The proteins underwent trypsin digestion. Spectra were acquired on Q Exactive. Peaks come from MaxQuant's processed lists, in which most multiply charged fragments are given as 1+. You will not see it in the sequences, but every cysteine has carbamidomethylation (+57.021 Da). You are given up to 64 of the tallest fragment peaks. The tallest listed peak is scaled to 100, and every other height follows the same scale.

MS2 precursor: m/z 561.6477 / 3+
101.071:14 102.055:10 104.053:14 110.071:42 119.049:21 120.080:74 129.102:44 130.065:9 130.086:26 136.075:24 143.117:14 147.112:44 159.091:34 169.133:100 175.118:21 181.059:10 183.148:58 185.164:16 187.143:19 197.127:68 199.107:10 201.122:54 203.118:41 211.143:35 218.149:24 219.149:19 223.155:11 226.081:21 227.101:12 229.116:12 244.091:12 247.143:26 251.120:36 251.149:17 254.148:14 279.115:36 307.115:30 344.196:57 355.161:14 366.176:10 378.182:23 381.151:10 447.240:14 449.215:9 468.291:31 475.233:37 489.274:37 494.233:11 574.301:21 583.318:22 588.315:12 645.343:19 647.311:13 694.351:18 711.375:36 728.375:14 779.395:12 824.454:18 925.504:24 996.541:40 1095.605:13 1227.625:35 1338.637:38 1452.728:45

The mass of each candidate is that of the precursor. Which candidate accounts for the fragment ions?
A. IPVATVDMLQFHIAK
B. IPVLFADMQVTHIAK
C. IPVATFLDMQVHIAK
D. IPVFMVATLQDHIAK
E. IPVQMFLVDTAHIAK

D; IPVFMVATLQDHIAK. The number of matched b and y ions is 4 for A, 4 for B, 4 for C, 11 for D and 4 for E.

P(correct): 0.99
Peaks accounted for:
* 120.08 = F immonium
* 183.15 = a2
* 344.20 = internal PVF
* 201.12 = y2-NH3
* 129.10 = y1-H2O
* 147.11 = y1
* 110.07 = H immonium
* 996.54 = y9
* 475.23 = internal PVFM
* 711.38 = y6
* 211.14 = b2
* 468.29 = y4
* 130.09 = y1-NH3
* 925.50 = y8
* 218.15 = y2
* 378.18 = internal VFM
* 583.32 = y5
* 574.30 = internal PVFMV
* 645.34 = internal PVFMVA
* 694.35 = y6-NH3
* 824.45 = y7
* 101.07 = Q immonium
* 728.38 = y13-NH3²⁺
* 104.05 = M immonium
* 1095.61 = y10
* 588.32 = b5
* 494.23 = internal LQDH
* 381.15 = internal QDH
* 366.18 = internal DHI